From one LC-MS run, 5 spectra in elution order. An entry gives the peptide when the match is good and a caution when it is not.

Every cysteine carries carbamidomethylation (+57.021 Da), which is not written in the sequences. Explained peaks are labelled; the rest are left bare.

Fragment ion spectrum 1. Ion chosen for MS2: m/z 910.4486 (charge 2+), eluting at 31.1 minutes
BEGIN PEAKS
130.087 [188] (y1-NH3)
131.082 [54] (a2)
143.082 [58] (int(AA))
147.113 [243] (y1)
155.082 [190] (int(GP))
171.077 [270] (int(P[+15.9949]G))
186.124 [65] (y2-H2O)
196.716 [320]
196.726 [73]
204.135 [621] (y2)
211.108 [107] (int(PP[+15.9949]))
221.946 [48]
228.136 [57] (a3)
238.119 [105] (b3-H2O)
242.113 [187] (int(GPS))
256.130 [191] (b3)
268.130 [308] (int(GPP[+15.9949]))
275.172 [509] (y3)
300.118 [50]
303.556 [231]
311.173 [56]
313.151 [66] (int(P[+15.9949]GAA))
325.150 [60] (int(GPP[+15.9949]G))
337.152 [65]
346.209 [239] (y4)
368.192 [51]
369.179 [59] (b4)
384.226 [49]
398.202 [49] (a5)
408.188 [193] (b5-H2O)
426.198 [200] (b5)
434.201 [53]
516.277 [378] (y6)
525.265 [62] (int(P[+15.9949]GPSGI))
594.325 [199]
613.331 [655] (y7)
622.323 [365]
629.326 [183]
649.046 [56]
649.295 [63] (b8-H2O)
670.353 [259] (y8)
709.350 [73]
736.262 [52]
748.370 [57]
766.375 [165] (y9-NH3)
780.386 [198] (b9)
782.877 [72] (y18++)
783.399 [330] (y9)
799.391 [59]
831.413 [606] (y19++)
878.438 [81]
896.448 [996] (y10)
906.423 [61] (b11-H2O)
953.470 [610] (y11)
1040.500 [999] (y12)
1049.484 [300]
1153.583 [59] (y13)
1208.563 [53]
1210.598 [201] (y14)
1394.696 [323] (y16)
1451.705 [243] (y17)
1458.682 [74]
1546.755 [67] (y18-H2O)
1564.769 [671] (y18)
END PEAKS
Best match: TGPP[+15.9949]GPSGISGP[+15.9949]P[+15.9949]GPP[+15.9949]GAAGK
Confidence: moderate

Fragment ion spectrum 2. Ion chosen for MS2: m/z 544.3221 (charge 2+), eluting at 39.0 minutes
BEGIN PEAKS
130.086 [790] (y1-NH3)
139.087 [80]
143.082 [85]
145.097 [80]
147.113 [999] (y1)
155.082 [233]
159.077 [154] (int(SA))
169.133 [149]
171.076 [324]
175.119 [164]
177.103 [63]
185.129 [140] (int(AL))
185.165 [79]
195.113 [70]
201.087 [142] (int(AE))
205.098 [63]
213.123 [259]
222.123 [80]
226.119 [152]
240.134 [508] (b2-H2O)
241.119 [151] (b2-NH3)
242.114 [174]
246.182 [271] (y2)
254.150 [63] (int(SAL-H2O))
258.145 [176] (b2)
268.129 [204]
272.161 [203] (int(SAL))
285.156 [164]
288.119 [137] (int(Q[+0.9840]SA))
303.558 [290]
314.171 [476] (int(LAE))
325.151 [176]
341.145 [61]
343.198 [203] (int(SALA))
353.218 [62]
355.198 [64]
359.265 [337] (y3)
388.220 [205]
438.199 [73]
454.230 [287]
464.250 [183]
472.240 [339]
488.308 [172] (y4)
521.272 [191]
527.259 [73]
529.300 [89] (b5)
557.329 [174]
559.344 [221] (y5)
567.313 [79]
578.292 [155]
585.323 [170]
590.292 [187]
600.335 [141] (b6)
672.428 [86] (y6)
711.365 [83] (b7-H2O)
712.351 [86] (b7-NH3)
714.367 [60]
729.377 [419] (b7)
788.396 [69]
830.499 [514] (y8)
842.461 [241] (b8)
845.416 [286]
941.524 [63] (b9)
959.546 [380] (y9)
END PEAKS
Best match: KQ[+0.9840]SALAELVK
Confidence: very high
Elemental formula: C48H86N12O16
Error: +1.1 ppm
Backbone bonds with an ion: 8 of 9
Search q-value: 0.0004
Taxon: Equus caballus
Residues the ladder does not order: S3-A4

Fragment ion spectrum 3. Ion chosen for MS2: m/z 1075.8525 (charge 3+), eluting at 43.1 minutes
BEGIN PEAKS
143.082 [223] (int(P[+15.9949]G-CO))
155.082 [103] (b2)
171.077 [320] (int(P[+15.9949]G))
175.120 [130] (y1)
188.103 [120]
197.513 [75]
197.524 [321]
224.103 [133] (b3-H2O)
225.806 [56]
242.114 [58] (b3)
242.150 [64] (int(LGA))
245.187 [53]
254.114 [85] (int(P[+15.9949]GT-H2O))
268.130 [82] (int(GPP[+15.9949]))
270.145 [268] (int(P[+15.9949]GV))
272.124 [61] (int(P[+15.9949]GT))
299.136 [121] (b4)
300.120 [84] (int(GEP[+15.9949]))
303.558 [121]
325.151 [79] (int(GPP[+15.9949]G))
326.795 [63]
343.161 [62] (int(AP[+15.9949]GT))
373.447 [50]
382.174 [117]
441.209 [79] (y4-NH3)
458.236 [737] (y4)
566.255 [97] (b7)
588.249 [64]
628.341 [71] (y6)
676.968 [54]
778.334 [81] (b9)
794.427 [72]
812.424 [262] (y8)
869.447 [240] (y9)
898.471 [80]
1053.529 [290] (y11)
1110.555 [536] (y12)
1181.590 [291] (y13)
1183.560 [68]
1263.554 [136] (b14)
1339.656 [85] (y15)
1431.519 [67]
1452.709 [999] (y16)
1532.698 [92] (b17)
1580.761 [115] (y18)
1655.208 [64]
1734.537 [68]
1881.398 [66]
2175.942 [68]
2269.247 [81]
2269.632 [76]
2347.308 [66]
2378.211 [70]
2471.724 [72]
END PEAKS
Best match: GPSGPP[+15.9949]GPDGNKGEP[+15.9949]GVLGAP[+15.9949]GTAGPSGPSGLPGER
Confidence: moderate

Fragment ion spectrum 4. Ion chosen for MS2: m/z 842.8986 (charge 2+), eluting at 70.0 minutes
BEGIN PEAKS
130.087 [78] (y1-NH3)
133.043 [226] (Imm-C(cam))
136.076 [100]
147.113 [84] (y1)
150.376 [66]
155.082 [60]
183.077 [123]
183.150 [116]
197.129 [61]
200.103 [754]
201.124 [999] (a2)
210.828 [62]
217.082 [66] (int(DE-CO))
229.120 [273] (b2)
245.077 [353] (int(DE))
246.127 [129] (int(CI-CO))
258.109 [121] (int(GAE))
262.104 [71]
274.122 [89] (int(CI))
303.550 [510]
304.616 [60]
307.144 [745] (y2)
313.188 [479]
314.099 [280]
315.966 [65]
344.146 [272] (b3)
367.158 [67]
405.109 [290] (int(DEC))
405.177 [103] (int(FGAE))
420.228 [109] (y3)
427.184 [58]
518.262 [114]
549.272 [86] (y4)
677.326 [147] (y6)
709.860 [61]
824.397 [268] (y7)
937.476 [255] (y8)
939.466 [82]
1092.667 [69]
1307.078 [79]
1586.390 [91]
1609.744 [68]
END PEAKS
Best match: DIDECILFGAEICK isolated at M+2
Confidence: very high
Elemental formula: C72H115N17O25S2
Backbone bonds with an ion: 9 of 13
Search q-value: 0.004
Taxon: Equus caballus
Residues the ladder does not order: D1-I2, E4-I6, G9-A10

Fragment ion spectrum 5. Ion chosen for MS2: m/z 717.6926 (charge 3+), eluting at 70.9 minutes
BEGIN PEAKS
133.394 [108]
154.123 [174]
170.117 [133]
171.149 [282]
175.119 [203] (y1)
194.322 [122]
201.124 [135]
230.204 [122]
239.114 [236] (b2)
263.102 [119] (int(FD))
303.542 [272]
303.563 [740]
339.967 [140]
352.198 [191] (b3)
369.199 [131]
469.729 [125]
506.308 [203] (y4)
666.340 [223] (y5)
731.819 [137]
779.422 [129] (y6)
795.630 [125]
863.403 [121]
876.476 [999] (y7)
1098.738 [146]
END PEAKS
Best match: THLLTCGTGAFDPLCAFIR isolated at M+1
Confidence: high
Elemental formula: C95H148N26O27S2
Backbone bonds with an ion: 7 of 18
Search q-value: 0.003
Taxon: Equus caballus
Residues the ladder does not order: T1-H2, L4-D12, A16-I18

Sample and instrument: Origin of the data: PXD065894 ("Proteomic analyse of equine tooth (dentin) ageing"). The sample was sourced from Equus caballus. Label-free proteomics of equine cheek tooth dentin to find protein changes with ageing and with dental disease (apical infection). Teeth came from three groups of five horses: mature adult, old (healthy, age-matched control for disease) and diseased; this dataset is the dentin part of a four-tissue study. Recorded for this sample: material: dentin. Proteins were cut into peptides with trypsin. Instrument of acquisition: Q Exactive HF.